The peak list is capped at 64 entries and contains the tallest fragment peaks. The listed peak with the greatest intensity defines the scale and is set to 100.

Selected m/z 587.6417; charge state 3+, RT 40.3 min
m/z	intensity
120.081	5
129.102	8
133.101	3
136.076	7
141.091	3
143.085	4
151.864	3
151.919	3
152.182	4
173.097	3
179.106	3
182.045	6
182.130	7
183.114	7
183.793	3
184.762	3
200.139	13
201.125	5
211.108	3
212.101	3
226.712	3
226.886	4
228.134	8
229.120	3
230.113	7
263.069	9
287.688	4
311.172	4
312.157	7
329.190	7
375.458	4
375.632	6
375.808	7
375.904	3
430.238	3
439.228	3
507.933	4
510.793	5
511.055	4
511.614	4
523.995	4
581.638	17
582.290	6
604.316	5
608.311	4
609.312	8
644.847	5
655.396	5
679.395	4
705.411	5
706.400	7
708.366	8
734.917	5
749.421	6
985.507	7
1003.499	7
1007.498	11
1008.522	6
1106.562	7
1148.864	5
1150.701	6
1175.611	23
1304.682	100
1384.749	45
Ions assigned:
| m/z | ion |
|---|---|
| 329.190 | y3 |
| 430.238 | y4 |
| 705.411 | y6 |
| 1007.498 | y9 |
| 1106.562 | y10 |
| 604.316 | y11(2+) |
| 1304.682 | y12 |
| 228.134 | b2 |
| 211.108 | b2-NH3 |
| 311.172 | b3-H2O |
| 312.157 | b3-NH3 |
| 439.228 | b4-H2O |
| 708.366 | b13-NH3(2+) |
| 200.139 | a2 |
| 581.638 | parent-H2O(3+) |
| 212.101 | internal TQ-H2O |
| 230.113 | internal TQ |
| 120.081 | imm F |
Proposed peptides:
1. QVTQPTVGMNFKTPRG	firm, 99%
Mods: none | Calculated monoisotopic mass: 1759.9039 Da | Precursor mass error: -0.4 ppm | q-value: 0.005 | From protein: Small ribosomal subunit protein eS17 (RPS17, P08708) | Protein positions: 118-133 | Organism: Homo sapiens | Observed mass: 1759.903 Da | Stretches of unproven order: Q1-V2, T3-Q4, G8-N10, F11-K12, P14-G16

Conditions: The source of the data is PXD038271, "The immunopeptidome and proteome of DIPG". Organism: Homo sapiens. Digestion protocol: none (no protease).